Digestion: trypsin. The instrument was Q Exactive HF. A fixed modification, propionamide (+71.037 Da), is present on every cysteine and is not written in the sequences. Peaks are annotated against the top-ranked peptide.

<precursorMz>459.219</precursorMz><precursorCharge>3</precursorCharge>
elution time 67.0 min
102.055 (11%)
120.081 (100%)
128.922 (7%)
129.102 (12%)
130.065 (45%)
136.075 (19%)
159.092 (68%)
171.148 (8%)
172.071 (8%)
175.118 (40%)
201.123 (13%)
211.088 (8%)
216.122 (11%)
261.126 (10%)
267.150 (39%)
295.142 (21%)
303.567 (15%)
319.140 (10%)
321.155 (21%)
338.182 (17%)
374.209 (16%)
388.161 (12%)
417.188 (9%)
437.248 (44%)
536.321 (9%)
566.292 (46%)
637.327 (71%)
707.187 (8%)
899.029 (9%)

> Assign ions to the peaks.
[(175.118, "y1"), (338.182, "y2"), (437.248, "y3"), (566.292, "y4"), (637.327, "y5"), (295.142, "b2"), (321.155, "y2-NH3"), (267.150, "a2"), (172.071, "internal GN"), (319.140, "internal FGN"), (388.161, "internal NSW"), (102.055, "imm(E)"), (120.081, "imm(F)"), (136.075, "imm(Y)"), (159.092, "imm(W)")]

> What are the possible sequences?
1. FFGNSWAEVYR (high, 99%)

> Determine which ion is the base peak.
At m/z 120.081: imm(F), corresponding to the immonium ion of phenylalanine.

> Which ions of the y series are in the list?
y1, y2, y3, y4 and y5.

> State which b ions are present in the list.
b2.